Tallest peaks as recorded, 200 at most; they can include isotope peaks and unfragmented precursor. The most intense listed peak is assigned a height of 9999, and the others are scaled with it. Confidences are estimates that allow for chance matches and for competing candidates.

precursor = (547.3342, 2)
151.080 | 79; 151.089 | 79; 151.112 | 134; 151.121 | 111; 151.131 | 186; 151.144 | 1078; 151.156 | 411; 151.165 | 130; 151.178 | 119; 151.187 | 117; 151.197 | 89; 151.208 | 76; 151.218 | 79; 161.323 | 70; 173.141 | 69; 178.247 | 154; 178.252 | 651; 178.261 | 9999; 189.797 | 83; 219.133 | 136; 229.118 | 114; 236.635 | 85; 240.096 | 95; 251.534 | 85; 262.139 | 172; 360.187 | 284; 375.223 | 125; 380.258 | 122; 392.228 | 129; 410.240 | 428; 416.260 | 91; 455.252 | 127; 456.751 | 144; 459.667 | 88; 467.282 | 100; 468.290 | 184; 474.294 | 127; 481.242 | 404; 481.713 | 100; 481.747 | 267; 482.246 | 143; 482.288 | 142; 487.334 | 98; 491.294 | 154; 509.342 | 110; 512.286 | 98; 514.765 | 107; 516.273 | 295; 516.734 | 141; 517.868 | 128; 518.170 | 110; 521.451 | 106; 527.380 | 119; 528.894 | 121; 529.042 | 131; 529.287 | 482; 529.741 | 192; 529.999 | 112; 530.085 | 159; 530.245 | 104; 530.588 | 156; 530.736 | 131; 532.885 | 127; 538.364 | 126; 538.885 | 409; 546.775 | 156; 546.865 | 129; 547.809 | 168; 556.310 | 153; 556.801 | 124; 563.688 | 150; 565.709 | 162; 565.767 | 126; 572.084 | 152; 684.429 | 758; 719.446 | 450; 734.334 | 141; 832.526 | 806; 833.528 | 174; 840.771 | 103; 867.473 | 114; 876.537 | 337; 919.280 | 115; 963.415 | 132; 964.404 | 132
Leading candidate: [-17.0265]-QVKAPLVLKD - 90%
Mods: cyclisation to pyroglutamate on the N-terminus; Formula: C51H88N12O14; Calculated monoisotopic mass: 1092.6543 Da; Error: -0.4 ppm; Matched intensity: 12%; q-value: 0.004; Precursor neutral mass: 1092.654 Da; Stretches of unproven order: Q1-A4, P5-L6, K9-D10
Matched peaks: 262.139 [y(2)]; 375.223 [y(3)]; 474.294 [y(4)]; 684.429 [y(6)]; 410.240 [b(4)]; 719.446 [b(7)]; 832.526 [b(8)]; 392.228 [b(4)-18]; 833.528 [b(8) iso1]

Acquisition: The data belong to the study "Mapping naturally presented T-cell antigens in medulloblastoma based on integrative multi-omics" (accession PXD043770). Sample organism: Homo sapiens. Sample details: material: brain tumor tissue; clinical group: medulloblastoma; extract: HLA class I immunoprecipitation (W6/32). Protease treatment was omitted before the peptides were measured. Tandem mass spectra were obtained on Orbitrap Fusion Lumos by means of CID fragmentation.